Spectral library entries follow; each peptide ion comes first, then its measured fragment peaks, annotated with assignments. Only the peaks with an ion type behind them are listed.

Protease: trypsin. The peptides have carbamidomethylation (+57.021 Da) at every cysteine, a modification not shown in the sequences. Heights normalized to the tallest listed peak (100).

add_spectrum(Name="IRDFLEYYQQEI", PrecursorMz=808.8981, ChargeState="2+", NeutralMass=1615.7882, mass=np.array([243.129,292.128,371.189,372.169,386.164,389.195,517.255,605.792,614.799,617.370,645.368,663.294,670.307,678.827,743.851,774.413,937.470,1100.531,1228.596,1485.694,1616.781]), ab=np.array([21.2,12.1,13.8,11.6,8.4,27.1,32.7,5.9,50.3,7.2,57.0,19.5,8.6,47.0,23.1,88.8,55.2,46.4,52.7,97.6,100.0]), ann=["y2-18","internal-YQ","y3-18","y3-17","internal-QQE","y3","y4","b9-18^2+","b9^2+","a5","b5","y5-17","b10-17^2+","b10^2+","y11-17^2+","b6","b7","b8","b9","b11","prec"])
Posterior probability: 99%

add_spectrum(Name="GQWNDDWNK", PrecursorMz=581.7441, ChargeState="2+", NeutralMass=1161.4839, mass=np.array([355.136,372.160,416.151,417.136,447.232,531.180,544.228,562.255,584.199,677.283,716.251,773.312,774.302,791.328,960.375,977.407,999.368,1087.448,1105.460]), ab=np.array([5.1,8.8,5.1,2.9,7.8,9.9,3.9,12.0,3.9,35.2,6.8,8.0,5.8,74.6,29.7,100.0,5.7,9.0,6.4]), ann=["b3-17","b3","internal-WND","internal-DDW","y3","internal-WNDD","y8-18^2+","y4","b5-17","y5","b6","y6-18","y6-17","y6","y7-17","y7","b8-17","y8-18","y8"])
Posterior probability: 99%